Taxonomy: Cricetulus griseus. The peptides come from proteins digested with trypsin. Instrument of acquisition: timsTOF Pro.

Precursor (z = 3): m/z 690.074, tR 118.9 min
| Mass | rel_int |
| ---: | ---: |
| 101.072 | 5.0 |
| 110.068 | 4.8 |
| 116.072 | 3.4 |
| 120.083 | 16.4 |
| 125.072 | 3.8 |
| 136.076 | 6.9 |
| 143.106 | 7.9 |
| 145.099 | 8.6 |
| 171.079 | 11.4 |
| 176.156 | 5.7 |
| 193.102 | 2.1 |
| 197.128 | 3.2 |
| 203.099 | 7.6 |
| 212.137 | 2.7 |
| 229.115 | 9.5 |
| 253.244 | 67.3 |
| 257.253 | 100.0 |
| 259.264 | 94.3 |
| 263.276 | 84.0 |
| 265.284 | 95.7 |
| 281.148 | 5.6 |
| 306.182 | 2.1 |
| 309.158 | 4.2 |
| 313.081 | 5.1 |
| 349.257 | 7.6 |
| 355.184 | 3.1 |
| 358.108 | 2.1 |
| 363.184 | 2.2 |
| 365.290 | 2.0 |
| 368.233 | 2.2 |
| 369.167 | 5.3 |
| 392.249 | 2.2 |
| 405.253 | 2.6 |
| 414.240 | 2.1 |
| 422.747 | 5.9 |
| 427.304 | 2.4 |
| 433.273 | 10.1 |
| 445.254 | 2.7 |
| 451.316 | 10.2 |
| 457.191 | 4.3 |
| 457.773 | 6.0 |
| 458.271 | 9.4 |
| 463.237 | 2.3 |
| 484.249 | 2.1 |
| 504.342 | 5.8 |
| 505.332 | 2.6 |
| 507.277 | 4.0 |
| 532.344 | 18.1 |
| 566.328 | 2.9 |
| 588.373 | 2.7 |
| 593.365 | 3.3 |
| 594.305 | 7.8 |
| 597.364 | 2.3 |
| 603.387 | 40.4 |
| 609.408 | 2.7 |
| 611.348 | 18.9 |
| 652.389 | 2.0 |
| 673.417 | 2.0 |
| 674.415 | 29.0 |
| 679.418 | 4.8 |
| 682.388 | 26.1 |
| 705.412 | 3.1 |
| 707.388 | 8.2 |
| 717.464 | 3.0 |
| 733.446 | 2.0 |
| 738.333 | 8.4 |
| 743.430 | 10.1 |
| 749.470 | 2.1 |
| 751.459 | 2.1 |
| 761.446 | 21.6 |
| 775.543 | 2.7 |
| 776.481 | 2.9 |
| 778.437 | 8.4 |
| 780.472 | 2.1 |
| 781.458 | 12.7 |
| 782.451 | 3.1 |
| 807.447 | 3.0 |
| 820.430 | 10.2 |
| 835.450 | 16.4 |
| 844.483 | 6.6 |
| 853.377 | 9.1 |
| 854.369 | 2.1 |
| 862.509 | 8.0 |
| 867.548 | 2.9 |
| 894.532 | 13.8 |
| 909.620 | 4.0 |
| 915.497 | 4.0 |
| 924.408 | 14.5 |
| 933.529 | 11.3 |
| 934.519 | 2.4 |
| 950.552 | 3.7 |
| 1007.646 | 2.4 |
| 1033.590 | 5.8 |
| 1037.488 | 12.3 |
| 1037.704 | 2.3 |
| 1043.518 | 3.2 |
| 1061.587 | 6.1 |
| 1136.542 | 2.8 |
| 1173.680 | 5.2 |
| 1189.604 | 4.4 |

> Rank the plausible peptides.
(+304.21)-QVAASTAQLLVAC(+57.02)K(+304.21)
Assignment confidence: 0.99

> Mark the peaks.
Imm-Q 101.072
y2++ 306.182
b1+ 433.273
y1+ 451.316
a2+ 504.342
b2+ 532.344
b3+ 603.387
y2+ 611.348
b4+ 674.415
y3+ 682.388
b5-H2O+ 743.430
b5+ 761.446
y4+ 781.458
b6-H2O+ 844.483
b6+ 862.509
y5+ 894.532
b7+ 933.529
a8+ 1033.590
b8+ 1061.587

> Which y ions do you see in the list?
y1, y2, y3, y4 and y5.

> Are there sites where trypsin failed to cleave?
No missed cleavages.